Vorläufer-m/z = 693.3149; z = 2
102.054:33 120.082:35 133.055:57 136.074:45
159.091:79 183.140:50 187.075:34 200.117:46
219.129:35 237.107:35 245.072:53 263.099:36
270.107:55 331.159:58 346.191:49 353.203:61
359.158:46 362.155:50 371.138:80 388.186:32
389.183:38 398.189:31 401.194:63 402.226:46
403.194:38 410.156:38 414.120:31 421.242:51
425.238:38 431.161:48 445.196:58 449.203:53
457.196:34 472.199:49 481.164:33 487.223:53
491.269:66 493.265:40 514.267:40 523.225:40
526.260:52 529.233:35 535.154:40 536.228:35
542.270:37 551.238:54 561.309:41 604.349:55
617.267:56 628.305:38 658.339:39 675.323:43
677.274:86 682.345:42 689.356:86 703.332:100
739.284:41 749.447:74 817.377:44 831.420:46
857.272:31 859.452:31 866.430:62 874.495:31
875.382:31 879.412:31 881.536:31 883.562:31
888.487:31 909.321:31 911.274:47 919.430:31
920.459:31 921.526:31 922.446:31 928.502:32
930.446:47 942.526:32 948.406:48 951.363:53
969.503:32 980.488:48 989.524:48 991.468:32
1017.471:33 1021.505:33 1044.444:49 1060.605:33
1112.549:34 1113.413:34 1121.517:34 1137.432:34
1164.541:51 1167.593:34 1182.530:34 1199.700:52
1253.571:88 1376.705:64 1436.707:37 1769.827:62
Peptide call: TYFVGEM[+15.9949]PGGTPGG (confidence 0.90)
Precursor mass error: +13.2 ppm
Share of listed intensity explained: 12%
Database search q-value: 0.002
Source protein: Serine/threonine-protein kinase D2 (PRKD2, Q9BZL6)
Taxon: Homo sapiens
Observed mass: 1384.615 Da
Stretches of unproven order: T1-Y2, F3-V4, G5-M7, T11-P12
Marked peaks:
331.159  y4
388.186  y5
445.196  y6
542.270  y7
875.382  y10
1121.517  y12
1253.571  b12
493.265  b4-H2O
991.468  b10-CH4SO
102.054  imm. E
120.082  imm. F
136.074  imm. Y

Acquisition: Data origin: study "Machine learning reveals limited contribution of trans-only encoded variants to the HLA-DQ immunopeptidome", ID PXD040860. The sample derives from Homo sapiens. Sample details: run type: fraction series; strain: IHW09075; material: HLA-homozygous B lymphoblastoid cells; medium: RPMI with 15% fetal bovine serum and sodium pyruvate; extract: HLA-DQ-bound peptides (SPVL3 antibody affinity eluate); fraction: RP-HPLC fraction 20. Protease treatment was omitted before the peptides were measured. The mass spectrometer was TripleTOF 5600.